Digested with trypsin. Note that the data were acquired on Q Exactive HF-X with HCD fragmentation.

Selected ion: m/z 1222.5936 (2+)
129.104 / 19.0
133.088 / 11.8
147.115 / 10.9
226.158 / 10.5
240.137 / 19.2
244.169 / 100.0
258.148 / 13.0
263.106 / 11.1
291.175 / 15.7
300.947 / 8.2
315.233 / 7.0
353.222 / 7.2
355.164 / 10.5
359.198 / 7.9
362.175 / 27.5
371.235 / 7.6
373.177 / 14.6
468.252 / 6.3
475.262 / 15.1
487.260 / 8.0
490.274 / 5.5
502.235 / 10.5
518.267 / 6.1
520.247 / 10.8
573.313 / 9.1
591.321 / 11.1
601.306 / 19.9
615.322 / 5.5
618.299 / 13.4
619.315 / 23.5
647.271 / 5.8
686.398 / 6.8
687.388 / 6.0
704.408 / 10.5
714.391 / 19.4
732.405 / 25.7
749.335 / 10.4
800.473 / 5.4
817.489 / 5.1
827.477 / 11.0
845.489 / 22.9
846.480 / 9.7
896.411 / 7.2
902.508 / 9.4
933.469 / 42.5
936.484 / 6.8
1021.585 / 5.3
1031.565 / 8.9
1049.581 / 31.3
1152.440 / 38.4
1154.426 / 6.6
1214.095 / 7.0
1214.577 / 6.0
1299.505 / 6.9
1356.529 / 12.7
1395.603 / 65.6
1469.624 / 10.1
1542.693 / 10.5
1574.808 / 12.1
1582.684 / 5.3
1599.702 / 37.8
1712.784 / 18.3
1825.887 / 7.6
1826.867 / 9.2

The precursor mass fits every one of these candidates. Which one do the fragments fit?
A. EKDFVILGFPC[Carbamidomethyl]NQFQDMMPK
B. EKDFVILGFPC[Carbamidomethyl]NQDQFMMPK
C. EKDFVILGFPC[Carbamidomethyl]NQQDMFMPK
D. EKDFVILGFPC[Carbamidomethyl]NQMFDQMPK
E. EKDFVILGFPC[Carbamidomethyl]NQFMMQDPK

It is E, EKDFVILGFPC[Carbamidomethyl]NQFMMQDPK. For the b and y ions, the match counts are 15 for A, 14 for B, 14 for C, 16 for D and 18 for E.

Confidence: high
Fragment annotation: y1 +K = 147.115, y2 +P = 244.169, y3 +D = 359.198, y4 +Q = 487.260, y5 +M = 618.299, y6 +M = 749.335, y7 +F = 896.411, y11 = 1395.603, y13 +GF = 1599.702, y14 +L = 1712.784, b2 +EK = 258.148, b3 +D = 373.177, b4 +F = 520.247, b5 +V = 619.315, b6 +I = 732.405, b7 +L = 845.489, b8 +G = 902.508, b9 +F = 1049.581, y1-H2O = 129.104, y2-H2O = 226.158, y13-NH3 = 1582.684, b2-H2O = 240.137, b3-H2O = 355.164, b4-H2O = 502.235, b5-H2O = 601.306, b6-H2O = 714.391, b7-H2O = 827.477, b9-H2O = 1031.565, a5 = 591.321, a6 = 704.408, a7 = 817.489, a9 = 1021.585, internal-DF = 263.106, internal-DFV = 362.175, internal-DFVI = 475.262, internal-KDFV = 490.274, internal-PC[Carbamidomethyl]NQF = 647.271